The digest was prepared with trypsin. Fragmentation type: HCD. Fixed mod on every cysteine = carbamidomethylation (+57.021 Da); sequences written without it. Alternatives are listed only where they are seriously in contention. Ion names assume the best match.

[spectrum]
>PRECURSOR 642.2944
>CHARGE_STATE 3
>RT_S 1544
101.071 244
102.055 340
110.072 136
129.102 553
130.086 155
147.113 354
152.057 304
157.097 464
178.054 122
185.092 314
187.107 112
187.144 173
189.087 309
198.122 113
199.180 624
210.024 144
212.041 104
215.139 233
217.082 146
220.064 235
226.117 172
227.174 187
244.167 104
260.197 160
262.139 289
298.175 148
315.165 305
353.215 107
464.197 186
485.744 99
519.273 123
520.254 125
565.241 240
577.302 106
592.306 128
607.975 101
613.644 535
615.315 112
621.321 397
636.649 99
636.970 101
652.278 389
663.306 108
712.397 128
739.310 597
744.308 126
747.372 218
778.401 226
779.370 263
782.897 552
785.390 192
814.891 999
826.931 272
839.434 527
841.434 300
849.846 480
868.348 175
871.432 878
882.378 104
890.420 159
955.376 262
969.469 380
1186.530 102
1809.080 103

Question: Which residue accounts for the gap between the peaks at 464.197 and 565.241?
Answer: Gap: 101.044 | Match: threonine (T) | Residue mass: 101.048

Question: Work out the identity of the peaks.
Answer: E immonium at 102.055; y1-H2O at 129.102; y1-NH3 at 130.086; y1 at 147.113; y3++ at 189.087; a2 at 199.180; b2 at 227.174; y2 at 262.139; y4 at 464.197; b8++ at 485.744; b9-H2O++ at 520.254; y5 at 565.241; y6 at 652.278; b6 at 712.397; y7 at 739.310; b7 at 841.434; y15++ at 849.846; y8 at 868.348; y9 at 955.376

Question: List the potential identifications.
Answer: LLAREEEESESSTSDDK
Confidence in the match: 99%

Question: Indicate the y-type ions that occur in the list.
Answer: y1, y2, y3, y4, y5, y6, y7, y8, y9 and y15.